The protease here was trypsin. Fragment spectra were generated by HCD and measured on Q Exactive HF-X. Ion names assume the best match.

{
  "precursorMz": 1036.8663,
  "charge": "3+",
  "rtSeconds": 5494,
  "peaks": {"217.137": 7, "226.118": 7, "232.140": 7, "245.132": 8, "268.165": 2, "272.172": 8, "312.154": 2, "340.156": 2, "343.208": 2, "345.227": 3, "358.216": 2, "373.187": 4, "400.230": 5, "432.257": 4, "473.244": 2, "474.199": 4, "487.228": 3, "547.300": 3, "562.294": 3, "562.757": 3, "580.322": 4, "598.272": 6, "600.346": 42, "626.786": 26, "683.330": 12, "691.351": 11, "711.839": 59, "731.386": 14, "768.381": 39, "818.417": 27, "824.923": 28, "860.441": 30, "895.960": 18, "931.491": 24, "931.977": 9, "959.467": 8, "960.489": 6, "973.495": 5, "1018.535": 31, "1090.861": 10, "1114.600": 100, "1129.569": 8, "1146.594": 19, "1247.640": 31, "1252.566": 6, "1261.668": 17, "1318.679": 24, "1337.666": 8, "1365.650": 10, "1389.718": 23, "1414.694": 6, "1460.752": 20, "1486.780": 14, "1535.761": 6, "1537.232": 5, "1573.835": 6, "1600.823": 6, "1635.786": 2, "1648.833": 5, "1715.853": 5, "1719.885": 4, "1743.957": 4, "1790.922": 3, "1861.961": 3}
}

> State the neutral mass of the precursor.
3107.577 Da, obtained as 3 × (m/z − 1.00728).

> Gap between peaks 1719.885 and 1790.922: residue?
A gap of 71.037 fits alanine (A), residue mass 71.037.

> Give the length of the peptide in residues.
32 residues.

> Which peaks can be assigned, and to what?
232.14 (y2 +GR) | 345.23 (y3 +L) | 432.26 (y4 +S) | 600.35 (y6 +PA) | 731.39 (y7 +M) | 818.42 (y8 +S) | 1018.54 (y10 +SL) | 1146.59 (y11 +Q) | 1247.64 (y12 +T) | 1318.68 (y13 +A) | 1389.72 (y14 +A) | 1460.75 (y15 +A) | 1573.84 (y16 +L) | 562.76 (b11^2) | 598.27 (b12^2 +A) | 1252.57 (b13 +G) | 626.79 (b13^2) | 1365.65 (b14 +I) | 683.33 (b14^2) | 711.84 (b15^2 +G) | 1535.76 (b16 +L) | 768.38 (b16^2) | 1648.83 (b17 +L) | 824.92 (b17^2) | 1719.89 (b18 +A) | 860.44 (b18^2) | 1790.92 (b19 +A) | 895.96 (b19^2) | 1861.96 (b20 +A) | 1129.57 (y11-NH3) | 973.50 (b21-NH3^2)

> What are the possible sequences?
DSQGHGRDLSAAGIGLLAAATQSLSMPASLGR
P(correct): 0.99

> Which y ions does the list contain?
y2, y3, y4, y6, y7, y8, y10, y11, y12, y13, y14, y15 and y16.

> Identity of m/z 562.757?
The peak at m/z 562.757 belongs to b11^2, i.e. the first 11 residues (DSQGHGRDLSA), charge 2+.

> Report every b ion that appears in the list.
b11, b12, b13, b14, b15, b16, b17, b18, b19 and b20.